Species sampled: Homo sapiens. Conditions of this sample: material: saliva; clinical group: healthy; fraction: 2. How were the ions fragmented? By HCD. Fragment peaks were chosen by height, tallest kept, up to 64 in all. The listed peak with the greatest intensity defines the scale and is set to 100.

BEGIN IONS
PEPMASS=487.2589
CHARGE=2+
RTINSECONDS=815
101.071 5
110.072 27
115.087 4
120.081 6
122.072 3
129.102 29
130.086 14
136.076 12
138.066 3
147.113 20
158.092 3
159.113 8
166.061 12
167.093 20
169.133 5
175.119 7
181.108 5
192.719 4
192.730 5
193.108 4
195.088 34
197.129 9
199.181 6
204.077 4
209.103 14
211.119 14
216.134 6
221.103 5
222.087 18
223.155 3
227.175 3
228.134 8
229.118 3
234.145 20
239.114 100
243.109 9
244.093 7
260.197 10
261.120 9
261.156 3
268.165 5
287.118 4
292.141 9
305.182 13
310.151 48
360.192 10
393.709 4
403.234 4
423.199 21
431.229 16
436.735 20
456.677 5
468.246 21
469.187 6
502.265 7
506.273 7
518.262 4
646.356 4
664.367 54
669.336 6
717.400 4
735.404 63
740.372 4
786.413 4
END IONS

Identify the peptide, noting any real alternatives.
THAPVYASK [0.99]

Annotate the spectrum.
immonium H 110.072, y1-18 129.102, y1-17 130.086, immonium Y 136.076, y1 147.113, internal PV-28 169.133, internal HA-28 181.108, internal PV 197.129, internal HA 209.103, a2 211.119, y2-18 216.134, b2-18 221.103, y2 234.145, b2 239.114, internal APV 268.165, b3-18 292.141, y3 305.182, b3 310.151, internal PVY 360.192, internal APVY 431.229, y8^2 436.735, y4 468.246, b5 506.273, internal PVYAS 518.262, y6-18 646.356, y6 664.367, b6 669.336, y7-18 717.400, y7 735.404, b7 740.372